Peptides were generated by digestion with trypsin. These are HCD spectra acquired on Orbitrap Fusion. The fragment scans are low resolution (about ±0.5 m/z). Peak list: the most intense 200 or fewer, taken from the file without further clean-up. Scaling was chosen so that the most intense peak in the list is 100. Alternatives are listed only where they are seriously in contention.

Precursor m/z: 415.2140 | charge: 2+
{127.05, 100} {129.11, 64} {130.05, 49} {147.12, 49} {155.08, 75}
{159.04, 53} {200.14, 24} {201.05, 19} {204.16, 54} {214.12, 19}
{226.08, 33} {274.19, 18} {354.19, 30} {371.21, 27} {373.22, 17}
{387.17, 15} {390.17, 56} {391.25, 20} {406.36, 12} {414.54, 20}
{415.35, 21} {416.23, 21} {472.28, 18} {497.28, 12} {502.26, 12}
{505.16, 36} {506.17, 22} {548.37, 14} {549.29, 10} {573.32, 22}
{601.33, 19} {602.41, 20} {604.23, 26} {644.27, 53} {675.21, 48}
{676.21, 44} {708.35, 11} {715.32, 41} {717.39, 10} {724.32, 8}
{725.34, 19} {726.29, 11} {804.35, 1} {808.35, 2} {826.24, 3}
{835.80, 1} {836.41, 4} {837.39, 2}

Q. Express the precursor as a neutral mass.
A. The neutral mass is 828.413 Da, from (m/z − 1.00728) × 2.

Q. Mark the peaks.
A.
ion	m/z
y1 +K	147.12
y2 +G	204.16
y3 +W	390.17
y4 +D	505.16
y5 +V	604.23
y6 +A	675.21
b2 +GP	155.08
b3 +A	226.08
y1-H2O	129.11
y3-NH3	373.22
a2	127.05
precursor-H2O++	406.36
Imm-W	159.04
y3 13C	391.25

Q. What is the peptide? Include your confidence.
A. GPAVDWGK
Assignment confidence: 99%

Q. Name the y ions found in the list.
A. y1, y2, y3, y4, y5 and y6.

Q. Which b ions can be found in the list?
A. b2 and b3.

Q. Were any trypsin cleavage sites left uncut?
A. Zero missed sites.

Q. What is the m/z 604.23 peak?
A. The annotation at m/z 604.23 is y5, which stands for the last 5 residues (VDWGK), charge 1+.